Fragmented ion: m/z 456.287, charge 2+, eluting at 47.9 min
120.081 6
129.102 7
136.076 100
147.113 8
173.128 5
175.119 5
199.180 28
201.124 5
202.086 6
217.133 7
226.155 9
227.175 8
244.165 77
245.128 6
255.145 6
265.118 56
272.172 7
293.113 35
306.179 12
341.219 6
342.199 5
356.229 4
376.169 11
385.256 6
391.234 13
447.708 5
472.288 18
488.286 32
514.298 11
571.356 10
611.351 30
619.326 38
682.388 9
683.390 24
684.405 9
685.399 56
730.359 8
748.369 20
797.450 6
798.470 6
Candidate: KGKEKPPK
Conf.: strong, 90%
Chemical formula: C41H74N12O11
Matched intensity: 16%
Backbone bonds with an ion: 3 of 7
Protein match: Adipocyte enhancer-binding protein 1 (AEBP1, Q8IUX7)
Protein positions: 119-126
Taxon: Homo sapiens
Observed mass: 910.559 Da
Identified fragments:
147.113	y1
244.165	y2
341.219	y3
571.356	b5
129.102	y1-18
226.155	y2-18

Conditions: Organism of origin: Homo sapiens. The sample: strain: IM-9; material: cells; genotype: overexpression of HA-PTTG1; treatment: anti-HA immunoprecipitation (bait HA-PTTG1); extract: anti-HA agarose immunoprecipitate, SDS-PAGE gel bands. Proteolysis was carried out with trypsin. Measured on LTQ Orbitrap (HCD).